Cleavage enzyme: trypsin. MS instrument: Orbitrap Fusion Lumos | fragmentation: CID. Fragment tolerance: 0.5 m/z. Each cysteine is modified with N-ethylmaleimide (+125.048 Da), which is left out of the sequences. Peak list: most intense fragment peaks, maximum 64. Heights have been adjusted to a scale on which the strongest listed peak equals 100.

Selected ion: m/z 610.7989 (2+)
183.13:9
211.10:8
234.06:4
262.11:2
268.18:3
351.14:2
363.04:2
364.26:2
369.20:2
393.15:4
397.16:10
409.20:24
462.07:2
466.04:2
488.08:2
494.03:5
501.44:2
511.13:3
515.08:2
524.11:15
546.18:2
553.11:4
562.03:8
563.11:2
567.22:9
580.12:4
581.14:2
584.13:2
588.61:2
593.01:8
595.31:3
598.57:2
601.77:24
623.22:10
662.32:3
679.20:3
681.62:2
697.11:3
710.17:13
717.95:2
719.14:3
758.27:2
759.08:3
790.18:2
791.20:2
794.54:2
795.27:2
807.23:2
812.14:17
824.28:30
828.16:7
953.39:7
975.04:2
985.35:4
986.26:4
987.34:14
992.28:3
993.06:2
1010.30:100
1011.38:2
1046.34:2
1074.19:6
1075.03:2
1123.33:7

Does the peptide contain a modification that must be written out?
The answer is no.

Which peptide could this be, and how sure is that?
PIGENSVDFSR (almost certain)

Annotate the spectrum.
183.13 a(2); 211.10 b(2); 262.11 y(2); 268.18 b(3); 397.16 b(4); 409.20 y(3); 494.03 b(5)-NH3; 511.13 b(5); 524.11 y(4); 562.03 y(10)^2; 580.12 b(6)-H2O; 601.77 precursor-H2O^2; 623.22 y(5); 679.20 b(7)-H2O; 697.11 b(7); 710.17 y(6); 807.23 y(7)-NH3; 812.14 b(8); 824.28 y(7); 953.39 y(8); 992.28 y(9)-H2O; 1010.30 y(9); 1011.38 y(9) isotope; 1046.34 b(10); 1123.33 y(10)

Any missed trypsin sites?
No.

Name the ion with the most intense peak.
The ion observed at m/z 1010.30 is y(9). It represents the last 9 residues (GENSVDFSR), charge 1+.

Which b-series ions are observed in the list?
b2, b3, b4, b5, b7, b8 and b10.